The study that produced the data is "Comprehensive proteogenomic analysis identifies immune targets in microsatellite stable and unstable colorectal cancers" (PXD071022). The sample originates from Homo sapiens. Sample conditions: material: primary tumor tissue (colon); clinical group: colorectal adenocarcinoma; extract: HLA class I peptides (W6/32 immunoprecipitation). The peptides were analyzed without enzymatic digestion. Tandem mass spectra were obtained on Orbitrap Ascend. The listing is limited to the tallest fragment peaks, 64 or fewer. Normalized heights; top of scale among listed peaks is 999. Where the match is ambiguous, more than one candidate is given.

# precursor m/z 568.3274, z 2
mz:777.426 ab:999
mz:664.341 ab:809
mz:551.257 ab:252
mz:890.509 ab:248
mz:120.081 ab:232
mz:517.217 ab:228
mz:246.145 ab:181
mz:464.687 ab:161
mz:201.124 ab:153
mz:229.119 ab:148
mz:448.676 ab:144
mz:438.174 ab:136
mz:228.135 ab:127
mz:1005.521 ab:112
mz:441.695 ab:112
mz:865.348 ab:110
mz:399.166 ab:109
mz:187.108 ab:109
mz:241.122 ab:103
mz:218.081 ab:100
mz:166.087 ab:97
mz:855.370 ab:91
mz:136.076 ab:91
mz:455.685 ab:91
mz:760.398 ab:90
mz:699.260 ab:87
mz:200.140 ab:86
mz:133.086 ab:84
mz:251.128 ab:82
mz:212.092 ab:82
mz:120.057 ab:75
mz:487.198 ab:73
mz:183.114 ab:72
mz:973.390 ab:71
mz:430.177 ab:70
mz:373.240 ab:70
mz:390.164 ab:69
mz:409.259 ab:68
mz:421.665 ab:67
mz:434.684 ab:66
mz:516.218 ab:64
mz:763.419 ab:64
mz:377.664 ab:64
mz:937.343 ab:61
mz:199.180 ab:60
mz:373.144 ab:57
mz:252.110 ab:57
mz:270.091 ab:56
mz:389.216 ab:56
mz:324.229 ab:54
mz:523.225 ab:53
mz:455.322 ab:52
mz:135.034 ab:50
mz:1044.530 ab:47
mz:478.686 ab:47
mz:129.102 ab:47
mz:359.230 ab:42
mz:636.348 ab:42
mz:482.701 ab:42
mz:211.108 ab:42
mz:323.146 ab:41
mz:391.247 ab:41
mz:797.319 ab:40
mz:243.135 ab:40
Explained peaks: 228.135 [y2-H2O+] | 229.119 [y2-NH3+] | 246.145 [y2+] | 252.110 [b2+] | 323.146 [b3+] | 359.230 [y3+] | 389.216 [b7++] | 438.174 [b4+] | 551.257 [b5+] | 636.348 [a6+] | 664.341 [b6+] | 760.398 [b7-NH3+] | 777.426 [b7+] | 890.509 [b8+]
Putative peptide: NHADILLINL
Match confidence: 99%
Could also be: none found
Theoretical neutral mass: 1134.6397 Da
Error: +0.5 ppm
Explained intensity: 44%
Bond coverage: 7 of 9
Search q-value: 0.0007
From protein: Protein LSM12 (LSM12, Q3MHD2)
Residues: 51-60
Organism: Homo sapiens
Precursor neutral mass: 1134.640 Da
Residues the ladder does not order: N1-H2, N9-L10